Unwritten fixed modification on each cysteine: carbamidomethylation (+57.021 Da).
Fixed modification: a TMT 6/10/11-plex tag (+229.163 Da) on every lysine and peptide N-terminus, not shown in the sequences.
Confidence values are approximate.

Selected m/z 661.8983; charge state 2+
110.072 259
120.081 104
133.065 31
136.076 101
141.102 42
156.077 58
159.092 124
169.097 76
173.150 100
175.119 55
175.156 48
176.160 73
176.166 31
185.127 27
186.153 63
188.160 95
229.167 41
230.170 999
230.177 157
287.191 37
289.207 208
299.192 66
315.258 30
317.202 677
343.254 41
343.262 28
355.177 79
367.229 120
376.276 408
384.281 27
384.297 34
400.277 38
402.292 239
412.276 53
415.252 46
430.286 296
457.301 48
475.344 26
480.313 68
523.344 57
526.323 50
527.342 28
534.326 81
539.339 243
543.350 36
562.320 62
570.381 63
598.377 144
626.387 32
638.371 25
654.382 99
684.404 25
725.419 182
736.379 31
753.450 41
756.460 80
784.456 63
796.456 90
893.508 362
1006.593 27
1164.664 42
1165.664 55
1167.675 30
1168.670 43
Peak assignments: y1 376.276, y2 539.339, y3 725.419, y4 796.456, y5 893.508, y6 1006.593, b1 317.202, b2 430.286, b3 527.342, b4 598.377, b5 784.456, b2-H2O 412.276, a1 289.207, a2 402.292, a4 570.381, a5 756.460, internal-PA-CO 141.102, internal-PA 169.097, internal-PAW 355.177, imm(Y) 136.076, imm(W) 159.092, whole tag 230.170
What it could be:
* SLPAWYK, very high
Molecular formula: C59[13C]8H101N11[15N]2O14; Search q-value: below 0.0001; Protein: Non-lysosomal glucosylceramidase (GBA2, Q9HCG7); Residues: 471-477; Taxon: Homo sapiens; Stretches of unproven order: none

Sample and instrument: Species sampled: Homo sapiens. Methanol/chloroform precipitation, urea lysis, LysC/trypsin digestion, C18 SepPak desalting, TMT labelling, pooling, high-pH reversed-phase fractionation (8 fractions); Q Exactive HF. Experimental condition: run type: fraction series; material: cells; fraction: 7. Peptides were produced with trypsin as the protease. The peptide ions were fragmented by HCD; the mass spectrometer was Q Exactive HF.